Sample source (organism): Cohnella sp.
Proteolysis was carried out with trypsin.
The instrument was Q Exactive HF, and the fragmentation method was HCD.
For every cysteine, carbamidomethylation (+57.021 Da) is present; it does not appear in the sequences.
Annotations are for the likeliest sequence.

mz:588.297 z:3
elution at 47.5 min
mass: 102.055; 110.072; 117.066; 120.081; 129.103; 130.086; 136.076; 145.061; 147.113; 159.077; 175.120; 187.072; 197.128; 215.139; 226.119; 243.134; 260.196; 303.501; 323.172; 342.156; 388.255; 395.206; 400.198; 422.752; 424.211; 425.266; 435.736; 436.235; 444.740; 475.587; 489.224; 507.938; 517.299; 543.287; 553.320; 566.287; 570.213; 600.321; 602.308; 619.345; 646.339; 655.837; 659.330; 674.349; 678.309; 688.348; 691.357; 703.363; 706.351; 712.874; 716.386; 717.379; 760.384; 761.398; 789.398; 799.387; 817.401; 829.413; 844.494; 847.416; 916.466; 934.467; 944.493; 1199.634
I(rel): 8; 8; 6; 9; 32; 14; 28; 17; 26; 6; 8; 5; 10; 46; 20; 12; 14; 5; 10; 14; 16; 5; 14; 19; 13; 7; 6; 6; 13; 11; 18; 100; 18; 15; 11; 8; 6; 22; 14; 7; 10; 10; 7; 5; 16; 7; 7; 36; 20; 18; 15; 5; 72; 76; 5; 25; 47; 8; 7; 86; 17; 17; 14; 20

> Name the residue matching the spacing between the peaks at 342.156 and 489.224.
Spacing 147.068 -> phenylalanine (F), residue mass 147.068.

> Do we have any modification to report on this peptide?
No, there is none to report.

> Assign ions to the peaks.
y1 +K 147.11
y2 +L 260.20
y4 +GA 388.26
y5 +E 517.30
y6 +E 646.34
y7 +G 703.36
y9 +SG 847.42
y9 2+ 424.21
b3 +GFH 342.16
b4 +F 489.22
b5 +I 602.31
b6 +G 659.33
b7 +T 760.38
b8 +G 817.40
b9 +V 916.47
y1-H2O 129.10
y1-NH3 130.09
y9-H2O 829.41
b8-H2O 799.39
b8-H2O 2+ 400.20
int SG-CO 117.07
int SG 145.06
int GT 159.08
int GE 187.07
E immonium 102.06
H immonium 110.07
F immonium 120.08

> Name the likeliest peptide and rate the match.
{"GFHFIGTGVSGGEEGALK": "99%"}